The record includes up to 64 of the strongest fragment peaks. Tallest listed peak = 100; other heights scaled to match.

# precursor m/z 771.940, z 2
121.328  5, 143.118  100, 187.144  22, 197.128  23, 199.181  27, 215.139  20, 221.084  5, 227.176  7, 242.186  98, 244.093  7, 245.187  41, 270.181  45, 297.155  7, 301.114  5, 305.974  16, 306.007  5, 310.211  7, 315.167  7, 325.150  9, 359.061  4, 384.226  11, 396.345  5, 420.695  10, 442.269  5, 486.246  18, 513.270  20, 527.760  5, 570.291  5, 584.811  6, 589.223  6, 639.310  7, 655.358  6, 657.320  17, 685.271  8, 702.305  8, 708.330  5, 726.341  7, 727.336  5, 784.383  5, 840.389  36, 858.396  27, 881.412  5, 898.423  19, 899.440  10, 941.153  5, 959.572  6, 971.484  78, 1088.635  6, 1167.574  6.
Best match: [+57.0215]-IVNEGSSNIITILL
Posterior probability: 75%
Also possible: other 25%
Ions assigned: 143.118 a1 | 242.186 a2 | 971.484 b9 | 270.181 b2 | 245.187 y2 | 840.389 b8-H2O | 858.396 b8 | 197.128 internal IT-H2O | 187.144 internal IT-CO | 513.270 b4 | 215.139 internal IT | 657.320 b6 | 384.226 b3 | 297.155 internal SNI-H2O | 726.341 b7-H2O | 315.167 internal SNI | 227.176 y2-H2O | 639.310 b6-H2O | 244.093 internal NE | 570.291 b5 | 727.336 b7-NH3 | 301.114 internal NEG | 442.269 internal NIIT

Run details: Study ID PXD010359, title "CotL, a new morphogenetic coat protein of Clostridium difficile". Taxon: Clostridioides difficile 630. Sample details: strain: 630; material: spores; extract: total spore proteins, urea 8 M. The digest was prepared with trypsin. MS2 spectra: HCD, acquired on Q Exactive HF.